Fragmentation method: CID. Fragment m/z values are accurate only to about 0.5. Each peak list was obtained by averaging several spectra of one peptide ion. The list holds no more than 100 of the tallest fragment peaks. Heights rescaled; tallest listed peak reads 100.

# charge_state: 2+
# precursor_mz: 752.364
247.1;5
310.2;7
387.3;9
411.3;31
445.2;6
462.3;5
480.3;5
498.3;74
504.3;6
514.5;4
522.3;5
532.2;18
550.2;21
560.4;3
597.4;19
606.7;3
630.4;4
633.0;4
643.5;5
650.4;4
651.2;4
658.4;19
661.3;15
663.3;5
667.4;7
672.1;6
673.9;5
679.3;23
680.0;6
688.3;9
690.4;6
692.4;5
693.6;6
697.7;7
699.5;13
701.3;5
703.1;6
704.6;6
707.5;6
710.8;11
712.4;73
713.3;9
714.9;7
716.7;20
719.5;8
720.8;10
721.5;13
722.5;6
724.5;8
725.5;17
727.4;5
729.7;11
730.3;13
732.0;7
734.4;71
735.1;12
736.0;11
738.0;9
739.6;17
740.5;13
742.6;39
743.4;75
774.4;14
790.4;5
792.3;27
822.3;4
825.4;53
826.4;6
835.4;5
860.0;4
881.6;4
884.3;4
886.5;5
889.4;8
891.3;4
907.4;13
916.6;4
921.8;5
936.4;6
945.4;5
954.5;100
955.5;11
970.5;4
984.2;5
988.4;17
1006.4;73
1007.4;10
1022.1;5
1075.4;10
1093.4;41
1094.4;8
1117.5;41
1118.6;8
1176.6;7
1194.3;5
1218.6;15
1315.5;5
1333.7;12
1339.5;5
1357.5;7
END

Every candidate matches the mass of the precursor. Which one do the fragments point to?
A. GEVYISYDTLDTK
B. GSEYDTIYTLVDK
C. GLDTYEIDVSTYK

Option C, GLDTYEIDVSTYK.

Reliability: 99%
Marked peaks: 310.2 y2; 411.3 y3; 498.3 y4; 597.4 y5; 712.4 y6; 825.4 y7; 954.5 y8; 1117.5 y9; 1218.6 y10; 1333.7 y11; 667.4 y11 2+; 387.3 b4; 550.2 b5; 679.3 b6; 792.3 b7; 907.4 b8; 1006.4 b9; 1093.4 b10; 480.3 y4-H2O; 936.4 y8-H2O; 658.4 y11-H2O 2+; 532.2 b5-H2O; 661.3 b6-H2O; 774.4 b7-H2O; 889.4 b8-H2O; 988.4 b9-H2O; 1176.6 b11-H2O; 522.3 a5; 743.4 precursor-H2O 2+; 713.3 y6 13C; 826.4 y7 13C; 955.5 y8 13C; 1007.4 b9 13C; 1094.4 b10 13C; 1118.6 y9 13C